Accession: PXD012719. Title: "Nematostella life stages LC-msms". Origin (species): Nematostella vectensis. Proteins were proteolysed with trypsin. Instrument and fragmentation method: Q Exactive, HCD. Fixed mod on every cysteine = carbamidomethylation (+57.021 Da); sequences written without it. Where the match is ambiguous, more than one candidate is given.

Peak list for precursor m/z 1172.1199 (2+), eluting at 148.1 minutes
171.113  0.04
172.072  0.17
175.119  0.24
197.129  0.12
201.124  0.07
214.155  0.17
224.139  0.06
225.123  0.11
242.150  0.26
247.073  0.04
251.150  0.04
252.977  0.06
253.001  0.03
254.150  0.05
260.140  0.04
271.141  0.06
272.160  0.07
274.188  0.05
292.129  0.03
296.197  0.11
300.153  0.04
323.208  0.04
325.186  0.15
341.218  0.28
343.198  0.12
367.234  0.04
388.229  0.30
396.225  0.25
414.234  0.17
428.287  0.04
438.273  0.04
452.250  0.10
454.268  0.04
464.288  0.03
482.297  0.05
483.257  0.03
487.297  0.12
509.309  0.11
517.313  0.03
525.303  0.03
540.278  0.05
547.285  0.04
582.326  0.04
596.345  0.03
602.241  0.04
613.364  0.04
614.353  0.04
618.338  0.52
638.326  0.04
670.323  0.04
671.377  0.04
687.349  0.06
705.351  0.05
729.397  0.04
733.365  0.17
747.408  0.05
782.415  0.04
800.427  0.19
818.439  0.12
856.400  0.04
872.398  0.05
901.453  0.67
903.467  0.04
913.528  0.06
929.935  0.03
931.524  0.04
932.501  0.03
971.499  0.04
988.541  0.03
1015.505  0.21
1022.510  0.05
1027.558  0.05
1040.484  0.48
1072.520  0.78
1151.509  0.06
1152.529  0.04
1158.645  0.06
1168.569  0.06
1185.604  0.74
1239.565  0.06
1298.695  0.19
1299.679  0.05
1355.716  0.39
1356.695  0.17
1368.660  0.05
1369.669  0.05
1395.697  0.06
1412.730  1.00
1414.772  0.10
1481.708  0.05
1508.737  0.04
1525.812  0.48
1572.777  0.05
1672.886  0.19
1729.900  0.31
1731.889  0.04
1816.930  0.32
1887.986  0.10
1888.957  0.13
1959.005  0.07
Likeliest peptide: ISLAAASGFLGGILGNPADMVNVR
Probability correct: 90%
Modifications: none
Molecular formula: C103H171N29O31S
Matched intensity: 68%
Backbone bonds with an ion: 20 of 23
Residues whose order the peaks leave open: I1-S2, L3-A4, P17-A18
Ions assigned: 171.113 int(LG); 172.072 int(GN); 175.119 y1; 201.124 b2; 247.073 int(DM); 254.150 int(SLA-H2O); 272.160 int(SLA); 274.188 y2; 292.129 int(SGF); 296.197 b3-H2O; 341.218 int(LGGI); 343.198 int(SLAA); 367.234 b4-H2O; 388.229 y3; 438.273 b5-H2O; 487.297 y4; 509.309 b6-H2O; 596.345 b7-H2O; 614.353 b7; 618.338 y5; 671.377 b8; 733.365 y6; 800.427 b9-H2O; 818.439 b9; 901.453 y8; 931.524 b10; 971.499 y20-NH3^2; 988.541 b11; 1015.505 y9; 1027.558 b12-H2O; 1072.520 y10; 1158.645 b13; 1168.569 y11-NH3; 1185.604 y11; 1298.695 y12; 1355.716 y13; 1395.697 y14-NH3; 1412.730 y14; 1525.812 y15; 1672.886 y16; 1729.900 y17; 1816.930 y18; 1887.986 y19; 1959.005 y20